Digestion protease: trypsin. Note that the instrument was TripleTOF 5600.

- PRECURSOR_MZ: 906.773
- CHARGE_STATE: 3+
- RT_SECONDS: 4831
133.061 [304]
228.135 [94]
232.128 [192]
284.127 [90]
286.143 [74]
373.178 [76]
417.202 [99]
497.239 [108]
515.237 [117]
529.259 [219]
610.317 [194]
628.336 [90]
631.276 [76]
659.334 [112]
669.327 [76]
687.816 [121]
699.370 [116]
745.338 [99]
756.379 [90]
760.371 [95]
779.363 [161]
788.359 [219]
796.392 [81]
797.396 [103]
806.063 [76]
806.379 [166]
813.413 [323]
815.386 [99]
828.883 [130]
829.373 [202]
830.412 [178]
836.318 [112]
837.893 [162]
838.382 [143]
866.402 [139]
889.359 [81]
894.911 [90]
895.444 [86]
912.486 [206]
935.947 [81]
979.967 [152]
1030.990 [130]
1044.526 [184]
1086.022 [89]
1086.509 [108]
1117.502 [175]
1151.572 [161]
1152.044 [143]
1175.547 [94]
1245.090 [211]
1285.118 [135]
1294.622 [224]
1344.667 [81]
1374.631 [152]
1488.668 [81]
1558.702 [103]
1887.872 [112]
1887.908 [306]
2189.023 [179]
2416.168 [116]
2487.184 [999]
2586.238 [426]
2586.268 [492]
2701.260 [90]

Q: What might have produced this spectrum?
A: SAEYM(ox)THAPLGSLNSVGGVATEINAVN (fairly high)

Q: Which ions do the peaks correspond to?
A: 133.06 y1, 228.14 LN internal, 232.13 y2, 286.14 y3-17, 417.20 y4, 631.28 b12^2, 659.33 y6, 687.82 b13^2, 760.37 y7, 779.36 b15-18^2, 788.36 b15^2, 813.41 y8-18, 828.88 b16-18^2, 829.37 b16-17^2, 836.32 b7, 837.89 b16^2, 866.40 b17^2, 889.36 b8-18, 894.91 b18^2, 912.49 y9-18, 935.95 b19-17^2, 979.97 b20^2, 1044.53 y11, 1086.02 b22-18^2, 1086.51 b22-17^2, 1117.50 b10, 1151.57 b23^2, 1285.12 b26-17^2, 1344.67 y14, 1374.63 b13, 1488.67 b14, 1558.70 b15-17, 1887.91 b19, 2189.02 b22, 2416.17 b24, 2487.18 b25, 2586.24 b26

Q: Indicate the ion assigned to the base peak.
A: m/z 2487.184 is identified as b25, representing the first 25 residues (SAEYMTHAPLGSLNSVGGVATEINA), charge 1+.

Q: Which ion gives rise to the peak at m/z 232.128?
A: m/z 232.128 corresponds to y2, i.e. the last 2 residues (VN), charge 1+.

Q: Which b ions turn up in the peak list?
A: b7, b10, b12, b13, b14, b15, b16, b17, b18, b19, b20, b22, b23, b24, b25 and b26.